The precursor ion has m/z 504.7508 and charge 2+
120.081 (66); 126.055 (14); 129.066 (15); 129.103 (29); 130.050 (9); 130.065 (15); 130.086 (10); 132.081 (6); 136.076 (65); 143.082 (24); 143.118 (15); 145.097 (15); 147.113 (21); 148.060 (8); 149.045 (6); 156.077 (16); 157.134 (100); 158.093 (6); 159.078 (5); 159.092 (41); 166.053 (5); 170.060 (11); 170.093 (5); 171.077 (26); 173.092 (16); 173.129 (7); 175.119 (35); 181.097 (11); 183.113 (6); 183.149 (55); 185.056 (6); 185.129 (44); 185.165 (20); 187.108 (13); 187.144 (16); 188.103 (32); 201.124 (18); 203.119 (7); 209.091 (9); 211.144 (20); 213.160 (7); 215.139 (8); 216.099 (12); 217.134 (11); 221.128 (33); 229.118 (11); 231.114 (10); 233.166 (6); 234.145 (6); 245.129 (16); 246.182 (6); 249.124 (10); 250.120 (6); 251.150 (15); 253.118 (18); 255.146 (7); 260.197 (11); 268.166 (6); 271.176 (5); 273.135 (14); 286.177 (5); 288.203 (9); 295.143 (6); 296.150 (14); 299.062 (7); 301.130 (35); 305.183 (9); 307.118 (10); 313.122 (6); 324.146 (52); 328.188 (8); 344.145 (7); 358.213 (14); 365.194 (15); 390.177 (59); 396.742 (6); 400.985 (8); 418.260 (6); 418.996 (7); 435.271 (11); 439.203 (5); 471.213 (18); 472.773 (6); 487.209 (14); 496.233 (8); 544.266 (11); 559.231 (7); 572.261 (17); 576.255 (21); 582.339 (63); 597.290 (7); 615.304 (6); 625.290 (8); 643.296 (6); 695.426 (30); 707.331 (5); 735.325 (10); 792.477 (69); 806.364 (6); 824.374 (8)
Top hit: LATFWHYA
Est. probability: 0.60
Assigned peaks: imm. F (120.081); imm. Y (136.076); a2 (157.134); imm. W (159.092); b2 (185.129); y2 (253.118); b3-H2O (268.166); b3 (286.177); y3 (390.177); y7-H2O 2+ (439.203); internal FWH (471.213); internal WHY (487.209); precursor-NH3 2+ (496.233); internal TFWH (572.261); y4 (576.255); y6-H2O (806.364); y6 (824.374)

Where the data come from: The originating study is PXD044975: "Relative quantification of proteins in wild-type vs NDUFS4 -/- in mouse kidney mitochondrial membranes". Sample species: Mus musculus. Conditions of this sample: material: kidney mitochondrial membranes; genotype: wild type; health: healthy; time: age 4-5 weeks. Peptides were generated by digestion with trypsin. Mass spectrometer Q Exactive HF, fragmentation HCD.